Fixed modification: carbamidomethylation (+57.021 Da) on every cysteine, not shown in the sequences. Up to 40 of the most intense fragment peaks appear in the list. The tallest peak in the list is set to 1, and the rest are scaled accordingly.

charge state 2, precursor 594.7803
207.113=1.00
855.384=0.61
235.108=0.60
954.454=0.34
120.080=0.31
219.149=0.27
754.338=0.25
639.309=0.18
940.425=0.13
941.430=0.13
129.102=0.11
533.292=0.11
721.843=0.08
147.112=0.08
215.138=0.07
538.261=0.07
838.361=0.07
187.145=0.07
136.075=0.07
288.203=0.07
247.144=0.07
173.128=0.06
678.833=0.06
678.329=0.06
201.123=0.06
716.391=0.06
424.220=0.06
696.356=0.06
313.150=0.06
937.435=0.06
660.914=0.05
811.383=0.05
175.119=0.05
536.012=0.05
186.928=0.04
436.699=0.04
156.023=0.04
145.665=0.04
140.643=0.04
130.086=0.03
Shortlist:
1. SFVTDTNNYK (confident, 99%)
Modifications: none | Formula: C52H77N13O19 | Theoretical neutral mass: 1187.5459 Da | Precursor mass error: +0.2 ppm | Measured neutral mass: 1187.546 Da | Specificity: one end was not made by the enzyme
Assigned peaks: 120.080 [imm. F], 129.102 [y1-H2O], 130.086 [y1-NH3], 136.075 [imm. Y], 147.112 [y1], 173.128 [int. VT-CO], 201.123 [int. VT], 207.113 [a2], 219.149 [int. FV-CO], 235.108 [b2], 247.144 [int. FV], 424.220 [y3], 538.261 [y4], 639.309 [y5], 754.338 [y6], 838.361 [y7-NH3], 855.384 [y7], 937.435 [y8-NH3], 954.454 [y8]

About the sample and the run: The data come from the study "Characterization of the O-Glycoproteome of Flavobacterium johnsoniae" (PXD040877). Sample origin: Flavobacterium johnsoniae UW101. The peptides come from proteins digested with trypsin. The experiment used Orbitrap Fusion Lumos as its mass spectrometer.